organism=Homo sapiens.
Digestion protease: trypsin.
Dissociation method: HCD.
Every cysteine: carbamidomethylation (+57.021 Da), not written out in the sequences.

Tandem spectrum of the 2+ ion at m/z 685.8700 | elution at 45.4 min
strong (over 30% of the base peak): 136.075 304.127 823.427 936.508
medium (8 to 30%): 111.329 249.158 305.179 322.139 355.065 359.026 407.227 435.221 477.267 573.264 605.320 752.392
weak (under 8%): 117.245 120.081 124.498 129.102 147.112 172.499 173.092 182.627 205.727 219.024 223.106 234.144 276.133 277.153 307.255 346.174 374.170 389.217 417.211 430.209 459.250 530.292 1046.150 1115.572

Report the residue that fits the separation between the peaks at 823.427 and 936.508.
The difference is 113.081, which corresponds to leucine or isoleucine (L/I), residue mass 113.084.

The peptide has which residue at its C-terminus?
The residue is lysine (K).

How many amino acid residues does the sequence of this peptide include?
Residue count: 13.

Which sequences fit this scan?
ASYLIAFQTAASK
Chance of being right: 0.90
Could also be: none

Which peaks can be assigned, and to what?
[(120.08, "Imm-F"), (129.10, "y(1)-H2O"), (136.08, "Imm-Y"), (147.11, "y(1)"), (173.09, "internal TA"), (234.14, "y(2)"), (249.16, "internal YL-CO"), (276.13, "internal FQ"), (277.15, "internal YL"), (304.13, "b(3)-H2O"), (305.18, "y(3)"), (322.14, "b(3)"), (407.23, "a(4)"), (417.21, "b(4)-H2O"), (435.22, "b(4)"), (459.25, "y(5)-H2O"), (477.27, "y(5)"), (530.29, "b(5)-H2O"), (605.32, "y(6)"), (752.39, "y(7)"), (823.43, "y(8)"), (936.51, "y(9)")]